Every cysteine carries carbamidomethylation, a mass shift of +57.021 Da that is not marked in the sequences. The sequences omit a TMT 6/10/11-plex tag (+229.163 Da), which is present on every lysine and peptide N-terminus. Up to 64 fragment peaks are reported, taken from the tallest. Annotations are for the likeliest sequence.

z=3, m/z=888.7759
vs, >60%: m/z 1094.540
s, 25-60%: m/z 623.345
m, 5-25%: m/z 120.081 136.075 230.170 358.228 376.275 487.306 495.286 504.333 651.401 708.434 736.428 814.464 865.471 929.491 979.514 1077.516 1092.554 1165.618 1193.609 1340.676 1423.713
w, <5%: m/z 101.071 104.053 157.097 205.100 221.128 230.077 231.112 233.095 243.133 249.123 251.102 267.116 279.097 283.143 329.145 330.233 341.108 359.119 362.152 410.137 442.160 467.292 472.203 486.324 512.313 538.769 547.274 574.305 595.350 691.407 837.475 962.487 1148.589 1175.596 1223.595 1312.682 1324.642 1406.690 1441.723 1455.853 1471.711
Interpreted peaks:
376.28 y1 +K
504.33 y2 +Q
651.40 y3 +F
814.46 y4 +Y
929.49 y5 +D
1092.55 y6 +Y
1223.60 y7 +M
1324.64 y8 +T
1471.71 y9 +F
358.23 b1 +Q
495.29 b2 +H
623.35 b3 +Q
736.43 b4 +I
865.47 b5 +E
979.51 b6 +N
1094.54 b7 +D
1193.61 b8 +V
1340.68 b9 +F
1441.72 b10 +T
486.32 y2-18
487.31 y2-17
962.49 b6-17
1077.52 b7-17
538.77 b7-18(2+)
1175.60 b8-18
1423.71 b10-18
330.23 a1
467.29 a2
595.35 a3
708.43 a4
837.48 a5
1165.62 a8
1312.68 a9
205.10 int. TM-28
221.13 int. FT-28
230.08 int. ND
231.11 int. FT-18
233.10 int. TM
243.13 int. IE
249.12 int. FT
251.10 int. YD-28
279.10 int. YD
329.15 int. NDV
341.11 int. END-18
359.12 int. END
410.14 int. MYD
442.16 int. YDY
472.20 int. IEND
101.07 imm(Q)
104.05 imm(M)
120.08 imm(F)
136.08 imm(Y)
230.17 tag ion
Proposed peptide: QHQIENDVFTMYDYFQK (99%)
Mods: only the fixed ones
Elemental formula: C116[13C]8H180N26[15N]2O35S
Bond coverage: 16 of 16
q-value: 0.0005
Protein: Similar to poly (Glycerol-phosphate) alpha-glucosyltransferase (SAV0564, A0A0H3JXW0)
Protein positions: 51-67
Observed mass: 2663.306 Da

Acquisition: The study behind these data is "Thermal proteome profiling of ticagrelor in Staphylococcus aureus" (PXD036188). Sampled organism(s): Staphylococcus aureus. Sample conditions: tmt mix: ticagrelor doses and temperatures (2D thermal proteome profiling). Protein digestion was performed with trypsin. Spectrometer: Q Exactive.